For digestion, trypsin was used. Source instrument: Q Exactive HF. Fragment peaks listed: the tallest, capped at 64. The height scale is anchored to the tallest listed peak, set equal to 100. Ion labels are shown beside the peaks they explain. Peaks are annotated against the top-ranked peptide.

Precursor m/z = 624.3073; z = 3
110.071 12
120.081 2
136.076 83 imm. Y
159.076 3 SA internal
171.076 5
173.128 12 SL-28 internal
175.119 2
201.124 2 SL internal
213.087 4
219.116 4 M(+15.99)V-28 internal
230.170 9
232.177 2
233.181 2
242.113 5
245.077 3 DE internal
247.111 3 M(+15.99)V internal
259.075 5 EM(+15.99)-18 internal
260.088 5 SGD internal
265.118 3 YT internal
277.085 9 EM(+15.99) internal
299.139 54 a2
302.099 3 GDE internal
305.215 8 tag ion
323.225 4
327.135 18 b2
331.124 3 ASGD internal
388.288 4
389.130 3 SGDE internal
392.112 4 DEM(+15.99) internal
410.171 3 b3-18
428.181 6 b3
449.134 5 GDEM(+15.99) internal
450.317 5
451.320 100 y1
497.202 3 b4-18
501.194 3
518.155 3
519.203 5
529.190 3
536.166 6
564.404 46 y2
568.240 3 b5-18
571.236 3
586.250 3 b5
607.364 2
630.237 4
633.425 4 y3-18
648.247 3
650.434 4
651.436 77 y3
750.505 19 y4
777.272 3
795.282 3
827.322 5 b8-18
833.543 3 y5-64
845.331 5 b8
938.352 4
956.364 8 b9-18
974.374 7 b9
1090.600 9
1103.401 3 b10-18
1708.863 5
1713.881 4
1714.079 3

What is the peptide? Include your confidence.
1) YYTSASGDEM(+15.99)VSLK(+304.21) - almost certain, 99%

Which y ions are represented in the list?
y1, y2, y3 and y4.

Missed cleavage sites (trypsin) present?
No, none.